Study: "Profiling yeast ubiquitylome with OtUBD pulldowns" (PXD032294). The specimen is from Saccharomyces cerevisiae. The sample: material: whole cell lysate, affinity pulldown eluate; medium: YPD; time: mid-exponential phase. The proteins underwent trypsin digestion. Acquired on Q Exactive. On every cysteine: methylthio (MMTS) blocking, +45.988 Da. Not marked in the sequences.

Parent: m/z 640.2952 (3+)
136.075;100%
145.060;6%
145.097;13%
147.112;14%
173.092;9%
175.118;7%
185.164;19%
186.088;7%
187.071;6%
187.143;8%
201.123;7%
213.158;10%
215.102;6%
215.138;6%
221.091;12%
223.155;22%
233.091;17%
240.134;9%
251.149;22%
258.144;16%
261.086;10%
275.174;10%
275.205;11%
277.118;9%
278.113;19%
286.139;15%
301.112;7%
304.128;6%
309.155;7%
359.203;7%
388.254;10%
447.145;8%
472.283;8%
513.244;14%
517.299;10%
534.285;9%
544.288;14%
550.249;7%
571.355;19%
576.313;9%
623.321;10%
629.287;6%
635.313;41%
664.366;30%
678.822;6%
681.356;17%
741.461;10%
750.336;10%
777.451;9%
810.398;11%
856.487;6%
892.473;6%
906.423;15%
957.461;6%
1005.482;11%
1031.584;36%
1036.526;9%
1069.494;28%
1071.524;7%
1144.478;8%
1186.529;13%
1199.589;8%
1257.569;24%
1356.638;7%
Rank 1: YNADVVADNFEFGSDKK (probable, 90%)
Modified residues: none | Molecular formula: C85H123N21O30 | Monoisotopic mass: 1917.8745 Da | Explained intensity: 33% | Bond coverage: 10 of 16 | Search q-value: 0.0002 | From protein: Vacuolar import and degradation protein 27 (VID27, P40157) | Protein positions: 730-746 | Protein's organism: Saccharomyces cerevisiae
Peak identities: 136.075 imm Y; 147.112 y1; 261.086 b2-NH3; 275.205 y2; 278.113 b2; 286.139 int. ADV; 301.112 int. NAD; 447.145 b4-NH3; 534.285 y5; 629.287 y11²⁺; 678.822 y12²⁺; 681.356 y6; 810.398 y7; 957.461 y8; 1186.529 y10; 1257.569 y11; 1356.638 y12